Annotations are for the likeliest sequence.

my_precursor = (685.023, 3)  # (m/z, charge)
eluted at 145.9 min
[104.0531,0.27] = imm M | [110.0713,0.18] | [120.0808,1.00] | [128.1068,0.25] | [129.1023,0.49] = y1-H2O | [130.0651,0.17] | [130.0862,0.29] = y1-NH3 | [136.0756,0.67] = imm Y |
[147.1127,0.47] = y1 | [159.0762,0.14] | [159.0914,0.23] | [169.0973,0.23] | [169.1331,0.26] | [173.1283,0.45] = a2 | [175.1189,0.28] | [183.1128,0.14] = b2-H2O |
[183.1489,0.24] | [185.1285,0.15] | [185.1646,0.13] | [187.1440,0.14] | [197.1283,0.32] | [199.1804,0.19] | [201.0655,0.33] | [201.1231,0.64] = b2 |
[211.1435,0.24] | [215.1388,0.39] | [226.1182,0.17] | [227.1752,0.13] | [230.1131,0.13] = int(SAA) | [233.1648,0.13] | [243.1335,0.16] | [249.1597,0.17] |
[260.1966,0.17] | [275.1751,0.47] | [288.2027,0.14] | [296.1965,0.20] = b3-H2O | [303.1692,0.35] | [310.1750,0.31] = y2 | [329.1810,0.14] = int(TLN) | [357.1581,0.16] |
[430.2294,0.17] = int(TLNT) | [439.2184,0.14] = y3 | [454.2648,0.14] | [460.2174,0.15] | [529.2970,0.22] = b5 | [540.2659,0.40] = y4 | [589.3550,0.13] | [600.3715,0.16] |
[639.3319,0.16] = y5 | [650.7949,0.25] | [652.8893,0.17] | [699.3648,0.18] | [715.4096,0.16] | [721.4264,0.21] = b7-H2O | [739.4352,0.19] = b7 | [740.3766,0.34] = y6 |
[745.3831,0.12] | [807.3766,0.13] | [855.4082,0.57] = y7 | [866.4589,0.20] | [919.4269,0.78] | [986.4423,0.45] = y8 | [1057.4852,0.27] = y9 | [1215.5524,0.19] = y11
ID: VTLNTPLVSAAMDTVTEYK
Posterior probability: 99%
Mods: none | Formula: C90H149N21O31S | Calculated monoisotopic mass: 2052.0449 Da | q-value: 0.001 | Order taken from the database: V1-T2, L3-T5, P6-L7, S9-A10

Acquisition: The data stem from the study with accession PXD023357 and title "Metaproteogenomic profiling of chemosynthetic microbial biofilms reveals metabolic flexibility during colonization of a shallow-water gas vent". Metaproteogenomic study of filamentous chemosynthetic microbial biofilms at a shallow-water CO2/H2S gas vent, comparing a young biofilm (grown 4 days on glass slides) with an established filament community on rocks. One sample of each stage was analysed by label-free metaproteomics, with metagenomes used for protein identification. Proteolytic enzyme: trypsin.